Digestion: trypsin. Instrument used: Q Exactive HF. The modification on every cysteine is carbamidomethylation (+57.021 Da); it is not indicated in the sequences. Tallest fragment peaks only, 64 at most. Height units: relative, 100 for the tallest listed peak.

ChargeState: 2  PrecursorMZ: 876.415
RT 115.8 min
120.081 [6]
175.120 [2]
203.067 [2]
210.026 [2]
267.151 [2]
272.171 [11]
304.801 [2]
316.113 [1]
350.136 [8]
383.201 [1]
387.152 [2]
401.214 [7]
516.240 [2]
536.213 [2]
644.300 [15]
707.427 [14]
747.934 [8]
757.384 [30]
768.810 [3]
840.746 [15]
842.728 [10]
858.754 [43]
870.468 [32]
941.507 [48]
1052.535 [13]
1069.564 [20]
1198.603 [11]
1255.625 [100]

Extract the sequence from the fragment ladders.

With m/z 876.415 and charge 2+, the precursor has a neutral mass of 1750.815 Da.

Reading the y ions from the C-terminus, with water plus a proton (19.018) as the start:
y1 175.120: +156.102 = R
y2 272.171: +97.051 = P
y3 401.214: +129.043 = E
y4 516.240: +115.026 = D
y5 644.300: +128.060 = Q
y6 757.384: +113.084 = L/I
y7 870.468: +113.084 = L/I
y8 941.507: +71.039 = A
y9 1069.564: +128.057 = Q
y10 1198.603: +129.039 = E
y11 1255.625: +57.022 = G
Gap from the last y ion to MH+: 496.20 = residues not identified by this step

In the b series, reading runs from the N-terminus and begins at a proton (1.007):
b2 203.067: +202.060 = possibly A + M, or D + S
b3 350.136: +147.069 = F

Given the precursor mass, the b ion at 350.136 and the y ion at 1255.625 break bonds that are 147.07 apart: F

Putting the steps together: [202.060 Da]FFGEQALLQDEPR. This is not a full sequence. Leu and Ile weigh the same, so both are written L.

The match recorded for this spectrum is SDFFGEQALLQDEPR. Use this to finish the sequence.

SD weighs 202.059, for the gap of 202.060.
The peptide's calculated mass is 1750.816 Da.

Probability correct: 99%
What each peak is: imm(F) at 120.08, y1 at 175.12, b2 at 203.07, y2 at 272.17, b3 at 350.14, y3-H2O at 383.20, y3 at 401.21, y4 at 516.24, b5-H2O at 536.21, y5 at 644.30, y6 at 757.38, y7 at 870.47, y8 at 941.51, y9-NH3 at 1052.54, y9 at 1069.56, y10 at 1198.60, y11 at 1255.63